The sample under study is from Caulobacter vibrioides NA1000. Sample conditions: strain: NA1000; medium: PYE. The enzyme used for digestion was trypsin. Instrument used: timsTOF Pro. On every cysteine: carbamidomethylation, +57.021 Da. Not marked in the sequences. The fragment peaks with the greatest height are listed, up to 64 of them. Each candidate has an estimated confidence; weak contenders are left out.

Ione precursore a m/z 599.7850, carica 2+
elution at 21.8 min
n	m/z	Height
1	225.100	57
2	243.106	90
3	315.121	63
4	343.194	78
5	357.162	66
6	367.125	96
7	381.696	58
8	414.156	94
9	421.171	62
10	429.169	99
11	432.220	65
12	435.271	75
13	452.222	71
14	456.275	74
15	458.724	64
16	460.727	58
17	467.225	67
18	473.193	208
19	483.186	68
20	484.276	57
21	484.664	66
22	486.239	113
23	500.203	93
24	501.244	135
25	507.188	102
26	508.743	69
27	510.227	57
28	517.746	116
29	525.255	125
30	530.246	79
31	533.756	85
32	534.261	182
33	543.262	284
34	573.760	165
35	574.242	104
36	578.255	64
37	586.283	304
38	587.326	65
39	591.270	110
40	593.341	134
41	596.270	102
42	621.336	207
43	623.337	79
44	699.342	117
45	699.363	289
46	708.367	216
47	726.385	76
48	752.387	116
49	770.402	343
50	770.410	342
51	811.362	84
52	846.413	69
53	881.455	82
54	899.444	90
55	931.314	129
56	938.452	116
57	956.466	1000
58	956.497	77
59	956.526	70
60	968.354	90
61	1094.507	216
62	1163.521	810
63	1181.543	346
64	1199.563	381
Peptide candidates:
- NQGEAILHSTE | very strong, 99%
Calculated monoisotopic mass: 1197.5626 Da
Precursor error: -5.9 ppm
Taxon: Caulobacter vibrioides
Annotated peaks:
225.100: b2-H2O
243.106: b2
429.169: b4
432.220: b8++
435.271: internal AILH
467.225: b9-NH3++
473.193: y4
483.186: b5-NH3
500.203: b5
517.746: b10-NH3++
533.756: y10-H2O++
534.261: y10-NH3++
586.283: y5
591.270: precursor-NH3++
596.270: b6-NH3
699.363: y6
708.367: b7-H2O
726.385: b7
752.387: y7-H2O
770.402: y7
846.413: b8-NH3
899.444: y8
938.452: y9-H2O
956.466: y9